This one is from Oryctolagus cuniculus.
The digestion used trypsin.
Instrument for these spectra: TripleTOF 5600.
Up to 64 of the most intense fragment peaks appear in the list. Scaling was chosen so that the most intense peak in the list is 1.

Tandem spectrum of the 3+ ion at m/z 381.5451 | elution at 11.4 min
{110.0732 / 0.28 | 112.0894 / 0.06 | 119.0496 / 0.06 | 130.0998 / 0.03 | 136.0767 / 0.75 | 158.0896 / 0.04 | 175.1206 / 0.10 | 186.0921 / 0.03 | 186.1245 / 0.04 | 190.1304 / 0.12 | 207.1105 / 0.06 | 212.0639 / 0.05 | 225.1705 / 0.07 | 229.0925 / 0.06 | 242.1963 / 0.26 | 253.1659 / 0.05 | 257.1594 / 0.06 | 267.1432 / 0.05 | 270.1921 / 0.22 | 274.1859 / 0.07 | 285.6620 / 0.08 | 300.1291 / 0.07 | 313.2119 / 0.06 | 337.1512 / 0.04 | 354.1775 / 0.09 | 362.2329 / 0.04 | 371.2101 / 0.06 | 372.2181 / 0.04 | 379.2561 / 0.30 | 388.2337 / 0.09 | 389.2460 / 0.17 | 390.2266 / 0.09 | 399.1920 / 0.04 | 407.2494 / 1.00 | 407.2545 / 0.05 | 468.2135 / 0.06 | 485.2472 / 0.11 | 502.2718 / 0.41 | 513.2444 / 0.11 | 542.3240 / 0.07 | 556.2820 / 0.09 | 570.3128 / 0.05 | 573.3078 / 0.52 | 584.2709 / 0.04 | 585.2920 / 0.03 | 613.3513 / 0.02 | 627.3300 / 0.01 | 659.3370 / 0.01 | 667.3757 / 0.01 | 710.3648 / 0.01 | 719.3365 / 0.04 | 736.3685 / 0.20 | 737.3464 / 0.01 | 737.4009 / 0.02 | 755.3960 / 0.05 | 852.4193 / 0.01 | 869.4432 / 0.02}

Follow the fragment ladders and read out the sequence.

Since the precursor at m/z 381.5451 has charge 3+, its neutral mass is 1141.613 Da.

y ions: C-terminus first, starting mass water plus a proton (19.018):
y1 175.1206: +156.1028 = R
y2 274.1859: +99.0653 = V
y3 388.2337: +114.0478 = N
y4 502.2718: +114.0381 = N
y5 573.3078: +71.0360 = A
y6 736.3685: +163.0607 = Y
Subtracting the last y ion from MH+: 406.25 = a stretch that the mass alone does not identify

The b series goes from the N-terminus, and its starting value is a proton (1.007):
b2 270.1921: +269.1848 = a gap (could be L/I + R, in either order)
b3 407.2494: +137.0573 = H
b4 570.3128: +163.0634 = Y
b6 755.3960: +185.0832 = a gap (could be A + N, or G + Q, in either order)
b7 869.4432: +114.0472 = N
From the final b ion to the whole peptide (MH+ minus water): 255.17 = a gap (could be R + V, in either order)

These singly charged ions give only part of the sequence: [gap 269.1848]HYANNVR.

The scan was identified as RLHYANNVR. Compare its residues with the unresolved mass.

- RL: calculated 269.185, observed 269.1848
Whole peptide: calculated 1141.610 Da, measured 1141.613.

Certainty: 99%
Fragment assignments:
- H immonium, 110.0732
- Y immonium, 136.0767
- y1-NH3, 158.0896
- y1, 175.1206
- int NN, 229.0925
- a2, 242.1963
- b2-NH3, 253.1659
- y2-NH3, 257.1594
- b2, 270.1921
- y2, 274.1859
- b4 2+, 285.6620
- int ANN, 300.1291
- y3-NH3, 371.2101
- a3, 379.2561
- y3, 388.2337
- b3-H2O, 389.2460
- b3-NH3, 390.2266
- b3, 407.2494
- y4-NH3, 485.2472
- y4, 502.2718
- y5-NH3, 556.2820
- b4, 570.3128
- y5, 573.3078
- y6-NH3, 719.3365
- y6, 736.3685
- b6, 755.3960
- b7-NH3, 852.4193
- b7, 869.4432